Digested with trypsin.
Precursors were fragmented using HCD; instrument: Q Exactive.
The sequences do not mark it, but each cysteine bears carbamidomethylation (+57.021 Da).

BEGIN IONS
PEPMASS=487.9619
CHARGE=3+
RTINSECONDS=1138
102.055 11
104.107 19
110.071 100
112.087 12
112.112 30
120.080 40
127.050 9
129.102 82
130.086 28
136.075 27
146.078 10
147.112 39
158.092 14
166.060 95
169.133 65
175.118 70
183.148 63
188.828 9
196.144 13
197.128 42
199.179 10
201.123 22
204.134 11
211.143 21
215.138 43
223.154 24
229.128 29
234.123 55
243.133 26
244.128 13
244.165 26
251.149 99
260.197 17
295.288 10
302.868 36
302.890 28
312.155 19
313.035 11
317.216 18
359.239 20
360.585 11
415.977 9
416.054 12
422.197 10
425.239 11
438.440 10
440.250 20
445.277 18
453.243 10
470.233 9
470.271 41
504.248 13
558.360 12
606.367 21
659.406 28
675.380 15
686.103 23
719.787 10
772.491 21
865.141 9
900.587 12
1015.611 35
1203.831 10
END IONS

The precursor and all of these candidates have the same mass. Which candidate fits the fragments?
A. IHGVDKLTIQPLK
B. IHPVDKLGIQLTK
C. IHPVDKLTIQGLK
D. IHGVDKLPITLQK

C, i.e. IHPVDKLTIQGLK.

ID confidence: secure, 99%
Ions assigned: 110.07 [immonium H]; 129.10 [y1-18]; 130.09 [y1-17]; 147.11 [y1]; 215.14 [b4-18^2]; 223.15 [a2]; 251.15 [b2]; 260.20 [y2]; 312.16 [int. PVD]; 317.22 [y3]; 440.25 [int. PVDK]; 445.28 [y4]; 558.36 [y5]; 606.37 [y11^2]; 659.41 [y6]; 772.49 [y7]; 900.59 [y8]; 1015.61 [y9]